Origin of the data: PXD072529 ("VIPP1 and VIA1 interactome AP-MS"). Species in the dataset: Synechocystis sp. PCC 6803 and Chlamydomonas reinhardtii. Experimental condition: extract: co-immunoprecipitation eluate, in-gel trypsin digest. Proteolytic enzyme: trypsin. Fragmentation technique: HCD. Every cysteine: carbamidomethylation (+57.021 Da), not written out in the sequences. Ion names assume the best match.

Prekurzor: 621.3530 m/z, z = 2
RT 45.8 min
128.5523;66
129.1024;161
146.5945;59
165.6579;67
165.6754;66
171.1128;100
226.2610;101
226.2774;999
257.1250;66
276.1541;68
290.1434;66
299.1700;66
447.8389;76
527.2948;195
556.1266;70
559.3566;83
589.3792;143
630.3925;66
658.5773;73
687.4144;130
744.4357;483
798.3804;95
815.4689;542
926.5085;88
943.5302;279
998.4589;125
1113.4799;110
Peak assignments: 559.3566 [y5]; 630.3925 [y6]; 687.4144 [y7]; 744.4357 [y8]; 815.4689 [y9]; 943.5302 [y10]; 171.1128 [b2]; 299.1700 [b3]; 926.5085 [y10-NH3]; 527.2948 [y11-H2O++]; 257.1250 [internal QQ]
Assignment: VAQQAGGAITLGR
ID confidence: confident, 99%
Modified residues: none
Calculated mass: 1240.6888 Da
Intensity explained: 47%
Bonds covered: 7 of 12
Organism: Chlamydomonas reinhardtii
Precursor neutral mass: 1240.691 Da
Residues whose order the peaks leave open: V1-A2, I9-R13